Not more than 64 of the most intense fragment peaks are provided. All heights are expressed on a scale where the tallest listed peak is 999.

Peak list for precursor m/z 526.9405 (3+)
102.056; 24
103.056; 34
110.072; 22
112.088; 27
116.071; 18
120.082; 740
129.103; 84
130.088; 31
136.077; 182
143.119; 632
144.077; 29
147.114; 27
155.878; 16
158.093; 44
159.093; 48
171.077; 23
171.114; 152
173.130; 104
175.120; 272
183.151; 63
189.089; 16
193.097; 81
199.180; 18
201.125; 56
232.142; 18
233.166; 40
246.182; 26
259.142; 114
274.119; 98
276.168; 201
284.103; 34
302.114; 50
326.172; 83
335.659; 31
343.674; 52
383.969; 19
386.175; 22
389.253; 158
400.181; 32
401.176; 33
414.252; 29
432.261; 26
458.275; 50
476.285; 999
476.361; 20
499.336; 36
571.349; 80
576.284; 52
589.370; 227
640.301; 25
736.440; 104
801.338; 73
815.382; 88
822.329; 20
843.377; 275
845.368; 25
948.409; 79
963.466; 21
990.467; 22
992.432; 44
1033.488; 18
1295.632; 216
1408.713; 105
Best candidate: GLIGYSTEFLSLTR with a sodium ion in place of a proton (+21.982 Da); the site is not settled
Assignment confidence: 90%
Other contenders: nothing close
From protein: Large ribosomal subunit assembly factor BipA (bipA, O07631)
Location: 449-462
Protein's organism: Bacillus subtilis
Peak labels:
| m/z | ion |
|---|---|
| 175.120 | y1 |
| 276.168 | y2 |
| 389.253 | y3 |
| 476.285 | y4 |
| 589.370 | y5 |
| 736.440 | y6 |
| 1295.632 | y11 |
| 1408.713 | y12 |
| 171.114 | b2 |
| 990.467 | b9 |
| 158.093 | y1-NH3 |
| 259.142 | y2-NH3 |
| 458.275 | y4-H2O |
| 143.119 | a2 |
| 171.077 | internal ST-H2O |
| 173.130 | internal LS-CO |
| 189.089 | internal ST |
| 201.125 | internal LS |
| 112.088 | immonium R-NH3 |
| 120.082 | immonium F |
| 136.077 | immonium Y |

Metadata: Sample organism: Bacillus subtilis subsp. subtilis str. 168. Recorded for this sample: strain: 168. The enzyme used for digestion was trypsin. Tandem mass spectra were obtained on Q Exactive.